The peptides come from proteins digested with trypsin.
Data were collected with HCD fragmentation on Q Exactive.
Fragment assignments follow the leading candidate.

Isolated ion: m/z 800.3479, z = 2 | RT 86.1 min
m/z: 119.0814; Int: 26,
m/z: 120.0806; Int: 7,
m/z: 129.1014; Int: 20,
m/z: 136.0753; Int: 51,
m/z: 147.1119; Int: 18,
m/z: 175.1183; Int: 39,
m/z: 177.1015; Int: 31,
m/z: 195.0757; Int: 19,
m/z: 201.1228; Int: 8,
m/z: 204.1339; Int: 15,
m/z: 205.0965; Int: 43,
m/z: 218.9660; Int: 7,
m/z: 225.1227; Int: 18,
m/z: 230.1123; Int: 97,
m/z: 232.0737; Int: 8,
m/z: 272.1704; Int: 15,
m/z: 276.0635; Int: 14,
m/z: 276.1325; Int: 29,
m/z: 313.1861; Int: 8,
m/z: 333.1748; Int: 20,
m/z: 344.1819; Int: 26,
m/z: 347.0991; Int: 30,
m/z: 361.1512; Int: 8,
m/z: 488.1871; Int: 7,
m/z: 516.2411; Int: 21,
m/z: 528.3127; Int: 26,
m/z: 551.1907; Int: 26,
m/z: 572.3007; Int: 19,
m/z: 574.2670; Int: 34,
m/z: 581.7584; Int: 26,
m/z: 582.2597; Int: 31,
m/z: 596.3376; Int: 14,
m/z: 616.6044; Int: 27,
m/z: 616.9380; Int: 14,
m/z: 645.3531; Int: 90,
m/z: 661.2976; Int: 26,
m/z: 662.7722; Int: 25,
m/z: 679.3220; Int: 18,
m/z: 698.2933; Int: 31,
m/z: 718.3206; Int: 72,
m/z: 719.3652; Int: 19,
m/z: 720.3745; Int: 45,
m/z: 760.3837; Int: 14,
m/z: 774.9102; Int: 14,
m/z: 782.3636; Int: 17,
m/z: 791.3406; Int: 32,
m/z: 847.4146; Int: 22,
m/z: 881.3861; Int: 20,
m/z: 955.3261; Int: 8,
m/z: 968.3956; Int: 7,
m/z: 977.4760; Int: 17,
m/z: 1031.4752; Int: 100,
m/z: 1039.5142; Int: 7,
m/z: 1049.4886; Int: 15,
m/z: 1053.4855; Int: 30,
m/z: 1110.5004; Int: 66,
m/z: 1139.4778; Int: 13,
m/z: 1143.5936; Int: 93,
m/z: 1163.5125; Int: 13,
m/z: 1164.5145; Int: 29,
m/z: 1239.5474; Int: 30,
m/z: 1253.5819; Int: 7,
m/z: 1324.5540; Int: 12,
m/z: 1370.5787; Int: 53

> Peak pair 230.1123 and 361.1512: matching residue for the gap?
That is a gap of 131.0389, so it matches methionine (M) (residue mass 131.0405).

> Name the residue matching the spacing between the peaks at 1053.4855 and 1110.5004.
It works out to 57.0149, which fits glycine (G) (residue mass 57.0215).

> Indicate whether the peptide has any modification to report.
No modification to report.

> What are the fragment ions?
[(147.1119, "y1"), (204.1339, "y2"), (333.1748, "y3"), (679.3220, "y7"), (1053.4855, "y10"), (1110.5004, "y11"), (1239.5474, "y12"), (1370.5787, "y13"), (230.1123, "b2"), (361.1512, "b3"), (129.1014, "y1-H2O"), (791.3406, "precursor-H2O++"), (136.0753, "immonium Y")]

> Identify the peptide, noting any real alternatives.
TQMEGPNYSATSEGK
Conf.: 0.99